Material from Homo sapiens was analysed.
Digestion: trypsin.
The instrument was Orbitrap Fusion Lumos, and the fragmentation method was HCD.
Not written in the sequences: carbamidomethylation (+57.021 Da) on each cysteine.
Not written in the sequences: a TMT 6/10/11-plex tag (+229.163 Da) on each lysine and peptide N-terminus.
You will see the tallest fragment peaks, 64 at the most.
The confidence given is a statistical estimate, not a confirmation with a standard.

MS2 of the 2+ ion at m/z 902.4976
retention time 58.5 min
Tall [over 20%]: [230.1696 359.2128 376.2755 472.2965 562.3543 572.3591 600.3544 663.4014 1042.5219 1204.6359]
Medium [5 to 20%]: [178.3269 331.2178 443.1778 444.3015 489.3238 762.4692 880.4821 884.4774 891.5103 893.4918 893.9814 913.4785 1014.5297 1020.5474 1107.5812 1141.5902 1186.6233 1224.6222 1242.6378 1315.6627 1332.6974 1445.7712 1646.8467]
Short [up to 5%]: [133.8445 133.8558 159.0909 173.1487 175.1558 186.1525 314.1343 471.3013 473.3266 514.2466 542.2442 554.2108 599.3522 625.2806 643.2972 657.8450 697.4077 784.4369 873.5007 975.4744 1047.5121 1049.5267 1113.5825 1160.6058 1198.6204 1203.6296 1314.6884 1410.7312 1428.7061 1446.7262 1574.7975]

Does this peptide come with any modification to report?
The answer is no.

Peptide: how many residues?
11 residues long.

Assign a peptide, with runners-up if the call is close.
ELQPSEEVTWK
Probability: 99%

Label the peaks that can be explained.
W immonium 159.0909, cleaved tag 230.1696, int(PSE) 314.1343, a1 331.2178, b1 359.2128, y1 376.2755, int(PSEE) 443.1778, a2 444.3015, b2 472.2965, int(PSEEV) 542.2442, y2 562.3543, a3 572.3591, b3 600.3544, y9-H2O++ 657.8450, y3 663.4014, b4 697.4077, y4 762.4692, b5 784.4369, y5-H2O 873.5007, y5 891.5103, p-H2O++ 893.4918, p-NH3++ 893.9814, b6 913.4785, a7 1014.5297, y6 1020.5474, b7 1042.5219, y7 1107.5812, b8 1141.5902, y8-H2O 1186.6233, y8 1204.6359, b9-H2O 1224.6222, b9 1242.6378, y9-H2O 1314.6884, y9-NH3 1315.6627, y9 1332.6974, b10 1428.7061, y10 1445.7712

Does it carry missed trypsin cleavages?
None present.

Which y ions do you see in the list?
y1, y2, y3, y4, y5, y6, y7, y8, y9 and y10.

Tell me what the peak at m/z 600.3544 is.
Assignment for m/z 600.3544: b3, i.e. the first 3 residues (ELQ), charge 1+.

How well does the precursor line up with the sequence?
Theory gives m/z 902.4983; the error is then -0.8 ppm.